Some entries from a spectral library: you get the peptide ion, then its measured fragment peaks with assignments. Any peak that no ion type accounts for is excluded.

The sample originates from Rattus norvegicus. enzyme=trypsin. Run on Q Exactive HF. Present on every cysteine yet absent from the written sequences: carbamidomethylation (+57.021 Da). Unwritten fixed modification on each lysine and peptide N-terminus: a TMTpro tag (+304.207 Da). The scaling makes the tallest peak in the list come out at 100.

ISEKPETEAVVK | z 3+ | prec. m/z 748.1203
305.214 40 tag ion
390.303 16 a1
451.320 77 y1
505.330 11 b2
550.388 62 y2
627.299 8 internal-PETEAV
634.373 23 b3
649.386 9 internal-SEK
649.456 30 y3
720.494 38 y4
849.536 16 y5
950.584 25 y6
1038.679 20 a4
1066.675 83 b4
1158.671 7 y8-H2O
1176.680 90 y8
1292.771 41 b6
1393.820 17 b7
1504.847 6 b8-H2O
1522.859 71 b8
1565.905 9 a9
1593.898 100 b9
1608.981 23 y9
1664.970 11 a10
1692.966 98 b10
1738.022 8 y10
1792.035 48 b11
1825.056 54 y11
Chance of being right: 99%